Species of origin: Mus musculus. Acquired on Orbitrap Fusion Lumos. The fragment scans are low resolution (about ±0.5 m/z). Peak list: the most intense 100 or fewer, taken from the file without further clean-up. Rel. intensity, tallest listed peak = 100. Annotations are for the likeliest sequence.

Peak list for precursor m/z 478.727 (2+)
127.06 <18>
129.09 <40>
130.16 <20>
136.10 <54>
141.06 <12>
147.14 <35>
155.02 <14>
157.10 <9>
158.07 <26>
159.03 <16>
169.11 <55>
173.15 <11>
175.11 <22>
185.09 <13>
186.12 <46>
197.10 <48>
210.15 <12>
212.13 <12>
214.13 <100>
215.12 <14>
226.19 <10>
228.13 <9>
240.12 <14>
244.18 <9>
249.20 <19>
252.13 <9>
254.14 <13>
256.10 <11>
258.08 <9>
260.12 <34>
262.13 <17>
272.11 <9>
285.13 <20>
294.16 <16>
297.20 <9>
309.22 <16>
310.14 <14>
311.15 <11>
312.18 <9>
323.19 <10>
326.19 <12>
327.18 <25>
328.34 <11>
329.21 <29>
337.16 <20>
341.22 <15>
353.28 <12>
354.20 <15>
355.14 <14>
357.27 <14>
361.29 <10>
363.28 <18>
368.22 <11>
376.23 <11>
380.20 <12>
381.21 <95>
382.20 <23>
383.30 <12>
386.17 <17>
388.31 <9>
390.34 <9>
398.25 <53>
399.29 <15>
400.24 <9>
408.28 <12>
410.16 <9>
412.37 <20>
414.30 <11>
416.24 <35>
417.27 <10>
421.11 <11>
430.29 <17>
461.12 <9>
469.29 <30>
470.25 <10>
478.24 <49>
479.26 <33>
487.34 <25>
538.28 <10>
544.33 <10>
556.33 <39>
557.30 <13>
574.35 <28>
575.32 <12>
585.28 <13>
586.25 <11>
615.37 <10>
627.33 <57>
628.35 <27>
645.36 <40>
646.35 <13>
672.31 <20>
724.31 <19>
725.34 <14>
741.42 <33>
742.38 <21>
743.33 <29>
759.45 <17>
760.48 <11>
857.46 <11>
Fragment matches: 147.14 = y1; 260.12 = y2; 585.28 = y5; 672.31 = y6; 743.33 = y7; 857.46 = y8; 214.13 = b2; 285.13 = b3; 129.09 = y1-H2O; 329.21 = y3-H3PO4; 416.24 = y4-H3PO4; 487.34 = y5-H3PO4; 574.35 = y6-H3PO4; 645.36 = y7-H3PO4; 759.45 = y8-H3PO4; 197.10 = b2-NH3; 354.20 = b4-H2O; 186.12 = a2; 417.27 = y4-H3PO4 M+1; 575.32 = y6-H3PO4 M+1; 646.35 = y7-H3PO4 M+1; 760.48 = y8-H3PO4 M+1
Shortlist: {"VNASASS(+79.97)LK": 0.90, "VNASAS(+79.97)SLK": 0.10}
The site of the modification is ambiguous.
Mods: phosphorylation on S7 | Formula: C36H66N11O17P | Calculated mass: 955.4376 Da | Matched intensity: 31% | From protein: Fascin (Fscn1, Q61553) | Location: 33-41 | Organism: Mus musculus | Observed mass: 955.439 Da